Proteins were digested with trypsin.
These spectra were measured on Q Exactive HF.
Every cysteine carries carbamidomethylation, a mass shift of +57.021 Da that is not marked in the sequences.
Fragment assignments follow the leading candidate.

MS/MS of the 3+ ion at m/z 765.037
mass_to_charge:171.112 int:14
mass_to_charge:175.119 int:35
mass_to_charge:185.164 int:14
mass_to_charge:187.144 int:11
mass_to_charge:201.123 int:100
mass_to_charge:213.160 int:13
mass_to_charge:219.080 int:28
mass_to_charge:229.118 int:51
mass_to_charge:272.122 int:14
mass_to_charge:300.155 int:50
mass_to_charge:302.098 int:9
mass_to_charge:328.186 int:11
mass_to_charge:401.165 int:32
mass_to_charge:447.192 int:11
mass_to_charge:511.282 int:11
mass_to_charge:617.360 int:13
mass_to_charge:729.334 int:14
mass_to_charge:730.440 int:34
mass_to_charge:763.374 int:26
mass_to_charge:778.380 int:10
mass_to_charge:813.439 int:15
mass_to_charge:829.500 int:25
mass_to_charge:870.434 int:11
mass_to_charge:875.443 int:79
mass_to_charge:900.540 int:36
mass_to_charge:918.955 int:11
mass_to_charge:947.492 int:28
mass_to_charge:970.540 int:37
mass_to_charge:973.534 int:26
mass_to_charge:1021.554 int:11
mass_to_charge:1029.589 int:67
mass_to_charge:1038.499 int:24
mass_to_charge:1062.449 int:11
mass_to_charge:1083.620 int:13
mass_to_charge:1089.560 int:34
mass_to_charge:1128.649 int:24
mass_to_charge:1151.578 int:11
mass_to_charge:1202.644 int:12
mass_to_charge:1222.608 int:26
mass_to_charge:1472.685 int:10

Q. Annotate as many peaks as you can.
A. {"778.380": "y6", "875.443": "y7", "1038.499": "y8", "1151.578": "y9", "1222.608": "y10", "1089.560": "y18^2", "229.118": "b2", "300.155": "b3", "447.192": "b4", "201.123": "a2", "729.334": "internal-PHMTVY"}

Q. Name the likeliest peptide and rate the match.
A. DIAM(ox)VFQSYALYPHMTVYK
Estimated probability: 99%

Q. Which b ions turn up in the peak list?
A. b2, b3 and b4.

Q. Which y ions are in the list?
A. y6, y7, y8, y9, y10 and y18.

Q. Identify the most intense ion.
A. m/z 201.123 represents a2, namely the first 2 residues (DI), charge 1+, minus CO.